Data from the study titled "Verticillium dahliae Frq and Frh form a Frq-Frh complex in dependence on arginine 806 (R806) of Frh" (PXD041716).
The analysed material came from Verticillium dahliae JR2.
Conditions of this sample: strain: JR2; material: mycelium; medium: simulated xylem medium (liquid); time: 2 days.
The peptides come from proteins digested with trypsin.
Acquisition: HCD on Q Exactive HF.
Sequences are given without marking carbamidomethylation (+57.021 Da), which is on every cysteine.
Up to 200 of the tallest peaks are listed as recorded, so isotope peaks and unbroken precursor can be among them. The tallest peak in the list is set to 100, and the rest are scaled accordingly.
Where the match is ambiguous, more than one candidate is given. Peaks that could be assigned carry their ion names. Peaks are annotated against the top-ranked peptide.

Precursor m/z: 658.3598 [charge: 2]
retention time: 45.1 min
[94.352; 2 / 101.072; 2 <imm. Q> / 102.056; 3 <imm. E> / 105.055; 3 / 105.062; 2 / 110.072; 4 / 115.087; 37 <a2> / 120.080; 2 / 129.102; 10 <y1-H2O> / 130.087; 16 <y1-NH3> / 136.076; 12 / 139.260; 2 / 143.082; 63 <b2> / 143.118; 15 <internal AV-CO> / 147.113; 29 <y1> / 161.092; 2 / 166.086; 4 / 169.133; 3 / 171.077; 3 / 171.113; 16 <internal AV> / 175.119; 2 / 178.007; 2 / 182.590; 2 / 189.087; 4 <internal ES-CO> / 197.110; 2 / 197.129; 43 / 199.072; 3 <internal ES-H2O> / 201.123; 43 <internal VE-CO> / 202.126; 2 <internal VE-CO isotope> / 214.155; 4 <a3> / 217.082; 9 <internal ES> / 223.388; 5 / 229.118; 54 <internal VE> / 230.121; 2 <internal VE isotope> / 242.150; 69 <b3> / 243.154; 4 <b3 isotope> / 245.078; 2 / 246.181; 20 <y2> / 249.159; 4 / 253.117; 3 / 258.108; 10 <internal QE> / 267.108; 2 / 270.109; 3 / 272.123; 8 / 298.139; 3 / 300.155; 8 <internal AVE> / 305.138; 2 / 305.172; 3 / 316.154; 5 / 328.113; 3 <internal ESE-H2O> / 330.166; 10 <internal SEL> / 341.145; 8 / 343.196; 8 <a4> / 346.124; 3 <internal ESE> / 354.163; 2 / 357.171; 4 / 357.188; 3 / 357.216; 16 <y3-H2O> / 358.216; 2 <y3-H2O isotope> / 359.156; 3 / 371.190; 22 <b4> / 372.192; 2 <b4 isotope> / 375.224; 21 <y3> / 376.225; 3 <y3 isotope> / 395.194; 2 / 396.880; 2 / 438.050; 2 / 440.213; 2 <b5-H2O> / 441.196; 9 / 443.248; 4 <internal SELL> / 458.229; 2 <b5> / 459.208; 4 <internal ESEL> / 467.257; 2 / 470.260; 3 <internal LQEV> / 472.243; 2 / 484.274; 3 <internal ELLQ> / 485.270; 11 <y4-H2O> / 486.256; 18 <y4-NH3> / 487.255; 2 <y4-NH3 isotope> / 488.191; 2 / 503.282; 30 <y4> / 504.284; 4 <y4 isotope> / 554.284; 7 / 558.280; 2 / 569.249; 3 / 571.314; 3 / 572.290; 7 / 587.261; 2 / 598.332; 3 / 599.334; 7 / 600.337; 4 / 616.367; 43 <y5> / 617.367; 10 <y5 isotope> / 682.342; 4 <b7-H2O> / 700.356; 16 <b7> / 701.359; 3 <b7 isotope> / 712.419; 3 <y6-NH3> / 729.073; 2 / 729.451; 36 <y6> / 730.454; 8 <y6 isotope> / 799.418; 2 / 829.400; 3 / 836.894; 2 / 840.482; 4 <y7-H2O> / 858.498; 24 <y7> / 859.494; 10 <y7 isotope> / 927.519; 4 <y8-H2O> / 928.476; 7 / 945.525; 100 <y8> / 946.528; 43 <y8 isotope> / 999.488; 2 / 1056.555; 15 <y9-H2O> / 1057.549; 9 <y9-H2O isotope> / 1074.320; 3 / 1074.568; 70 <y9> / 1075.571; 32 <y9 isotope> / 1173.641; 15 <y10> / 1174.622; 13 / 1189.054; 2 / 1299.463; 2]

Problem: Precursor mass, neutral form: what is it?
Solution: Take the m/z, subtract 1.00728, multiply what remains by 2, and you get 1314.705 Da.

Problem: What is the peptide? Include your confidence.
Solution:
1. AAVESELLQEVK	99%

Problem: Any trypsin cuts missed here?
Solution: Missed sites: 0.